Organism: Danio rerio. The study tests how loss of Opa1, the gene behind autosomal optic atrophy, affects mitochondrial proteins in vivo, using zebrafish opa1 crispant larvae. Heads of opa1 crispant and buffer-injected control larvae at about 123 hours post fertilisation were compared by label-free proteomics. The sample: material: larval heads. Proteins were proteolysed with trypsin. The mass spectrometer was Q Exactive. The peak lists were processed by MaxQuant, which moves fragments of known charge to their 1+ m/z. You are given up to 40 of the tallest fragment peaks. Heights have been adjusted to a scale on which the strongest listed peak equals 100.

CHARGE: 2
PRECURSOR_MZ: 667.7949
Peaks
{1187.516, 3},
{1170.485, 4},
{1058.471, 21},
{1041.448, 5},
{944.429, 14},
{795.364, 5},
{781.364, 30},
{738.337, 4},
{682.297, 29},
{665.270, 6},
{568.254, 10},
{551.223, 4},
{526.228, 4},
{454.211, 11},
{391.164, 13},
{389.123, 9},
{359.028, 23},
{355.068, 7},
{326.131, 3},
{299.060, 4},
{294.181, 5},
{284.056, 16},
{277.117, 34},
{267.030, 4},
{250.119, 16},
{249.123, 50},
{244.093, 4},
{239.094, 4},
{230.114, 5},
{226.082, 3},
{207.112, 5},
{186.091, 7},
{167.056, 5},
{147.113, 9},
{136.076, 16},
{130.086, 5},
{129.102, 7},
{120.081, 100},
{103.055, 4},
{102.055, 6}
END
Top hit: FENYVNNC[Carbamidomethyl]FK
Certainty: high, 99%
Modified residues: carbamidomethylation on C8; Calculated monoisotopic mass: 1333.5761 Da; Precursor mass error: -0.7 ppm; Neutral mass: 1333.575 Da; Stretches of unproven order: none
Peak identities: 102.055: immonium E | 120.081: immonium F | 129.102: y1-H2O | 130.086: y1-NH3 | 136.076: immonium Y | 147.113: y1 | 226.082: int(EN-H2O) | 244.093: int(EN) | 249.123: a2 | 277.117: b2 | 294.181: y2 | 389.123: int(NNC[Carbamidomethyl]) | 391.164: b3 | 454.211: y3 | 551.223: y4-NH3 | 568.254: y4 | 665.270: y5-NH3 | 682.297: y5 | 781.364: y6 | 944.429: y7 | 1041.448: y8-NH3 | 1058.471: y8 | 1187.516: y9